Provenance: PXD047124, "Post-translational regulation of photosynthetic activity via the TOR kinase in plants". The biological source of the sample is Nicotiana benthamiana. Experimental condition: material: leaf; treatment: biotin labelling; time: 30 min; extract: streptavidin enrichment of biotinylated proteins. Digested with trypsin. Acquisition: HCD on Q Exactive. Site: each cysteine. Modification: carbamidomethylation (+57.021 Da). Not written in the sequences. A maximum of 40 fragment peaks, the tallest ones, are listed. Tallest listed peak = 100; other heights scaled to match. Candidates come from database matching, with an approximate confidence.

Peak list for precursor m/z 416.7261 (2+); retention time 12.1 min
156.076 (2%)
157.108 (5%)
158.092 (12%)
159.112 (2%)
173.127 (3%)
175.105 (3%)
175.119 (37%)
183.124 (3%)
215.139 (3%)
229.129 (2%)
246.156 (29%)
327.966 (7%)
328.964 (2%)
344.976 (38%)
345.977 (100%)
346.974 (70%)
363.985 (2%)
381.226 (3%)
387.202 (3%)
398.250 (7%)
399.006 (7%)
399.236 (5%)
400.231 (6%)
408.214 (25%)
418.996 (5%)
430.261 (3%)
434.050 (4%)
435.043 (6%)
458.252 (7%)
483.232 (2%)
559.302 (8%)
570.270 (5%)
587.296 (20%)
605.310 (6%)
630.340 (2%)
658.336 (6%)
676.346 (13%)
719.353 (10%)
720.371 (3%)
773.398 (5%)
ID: RAMVEAR
Conf.: 99%
Chemical formula: C33H61N13O10S
Monoisotopic mass: 831.4385 Da
Precursor mass error: -1.0 ppm
Matched intensity: 37%
Backbone bonds with an ion: 5 of 6
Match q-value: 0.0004
Stretches of unproven order: M3-V4
Ions assigned: 157.108 is y1-H2O+; 158.092 is y1-NH3+; 175.119 is y1+; 229.129 is y2-NH3+; 246.156 is y2+; 408.214 is parent-NH3++; 430.261 is a4+; 458.252 is b4+; 559.302 is a5+; 570.270 is b5-NH3+; 587.296 is b5+; 605.310 is y5+; 630.340 is a6+; 658.336 is b6+; 676.346 is y6+